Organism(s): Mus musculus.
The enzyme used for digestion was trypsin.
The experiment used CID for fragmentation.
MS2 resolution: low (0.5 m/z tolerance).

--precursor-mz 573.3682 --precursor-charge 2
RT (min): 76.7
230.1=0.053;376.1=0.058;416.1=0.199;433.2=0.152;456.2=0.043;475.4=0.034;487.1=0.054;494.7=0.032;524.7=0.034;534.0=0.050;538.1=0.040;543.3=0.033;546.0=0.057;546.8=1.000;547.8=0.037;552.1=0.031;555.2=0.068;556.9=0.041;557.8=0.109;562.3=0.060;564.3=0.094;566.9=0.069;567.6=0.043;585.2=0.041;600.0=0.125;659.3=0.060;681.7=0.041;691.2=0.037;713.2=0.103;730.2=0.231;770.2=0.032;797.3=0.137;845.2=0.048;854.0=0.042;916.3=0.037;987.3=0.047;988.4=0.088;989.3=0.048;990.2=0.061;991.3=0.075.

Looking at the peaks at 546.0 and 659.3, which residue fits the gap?
Measured gap 113.3 versus residue mass 113.1: a match to leucine or isoleucine (L/I).

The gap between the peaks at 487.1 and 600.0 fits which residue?
A gap of 112.9 fits leucine or isoleucine (L/I), residue mass 113.1.

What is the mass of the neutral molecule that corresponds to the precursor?
The m/z less the proton mass (1.00728), all multiplied by 2, is 1144.722 Da.

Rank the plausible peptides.
(tmt)-ADALLGK(tmt)
Confidence in the match: 99%

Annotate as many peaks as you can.
376.1: y1
433.2: y2
546.0: y3
659.3: y4
730.2: y5
845.2: y6
416.1: b2
487.1: b3
600.0: b4
713.2: b5
770.2: b6
564.3: p-H2O++

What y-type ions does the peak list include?
y1, y2, y3, y4, y5 and y6.

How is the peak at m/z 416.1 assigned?
You are looking at b2 at m/z 416.1, which corresponds to the first 2 residues (AD), charge 1+.